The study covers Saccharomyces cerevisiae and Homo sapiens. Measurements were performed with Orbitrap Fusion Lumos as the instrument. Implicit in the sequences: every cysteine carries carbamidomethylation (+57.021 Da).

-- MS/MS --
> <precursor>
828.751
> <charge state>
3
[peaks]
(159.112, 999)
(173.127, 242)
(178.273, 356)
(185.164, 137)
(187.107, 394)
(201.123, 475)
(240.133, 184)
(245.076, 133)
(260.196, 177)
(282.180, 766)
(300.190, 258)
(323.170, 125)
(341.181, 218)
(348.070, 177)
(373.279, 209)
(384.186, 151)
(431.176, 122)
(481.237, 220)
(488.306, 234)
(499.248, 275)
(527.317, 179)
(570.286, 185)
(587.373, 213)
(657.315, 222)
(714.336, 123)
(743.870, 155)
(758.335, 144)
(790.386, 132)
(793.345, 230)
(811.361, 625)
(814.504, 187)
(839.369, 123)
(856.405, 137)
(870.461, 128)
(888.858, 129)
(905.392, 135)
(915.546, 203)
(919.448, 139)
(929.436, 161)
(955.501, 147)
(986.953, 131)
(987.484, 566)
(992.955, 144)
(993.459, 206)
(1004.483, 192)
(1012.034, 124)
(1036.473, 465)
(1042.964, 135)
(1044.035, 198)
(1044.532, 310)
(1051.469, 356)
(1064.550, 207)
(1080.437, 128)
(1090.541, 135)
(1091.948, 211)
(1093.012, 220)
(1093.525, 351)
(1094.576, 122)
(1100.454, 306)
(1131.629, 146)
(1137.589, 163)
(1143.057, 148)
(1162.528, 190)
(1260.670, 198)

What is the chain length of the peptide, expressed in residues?
The peptide has 21 residues.

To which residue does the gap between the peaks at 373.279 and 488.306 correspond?
Difference 115.027, in line with aspartate (D) (residue mass 115.027).

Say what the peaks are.
260.20 [y2+], 373.28 [y3+], 488.31 [y4+], 587.37 [y5+], 814.50 [y7+], 915.55 [y8+], 743.87 [y12++], 919.45 [y15++], 1036.47 [y17++], 201.12 [b2+], 300.19 [b3+], 1131.63 [y10-H3PO4+], 1260.67 [y11-H3PO4+], 870.46 [y15-H3PO4++], 987.48 [y17-H3PO4++], 1004.48 [y17-CH4SO++], 1044.04 [y18-H3PO4++], 282.18 [b3-H2O+], 173.13 [a2+], 1044.53 [y18-H3PO4++ isotope]

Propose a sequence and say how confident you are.
LSVLSM(ox)YSTKES(ph)FTNLVDILK (0.90)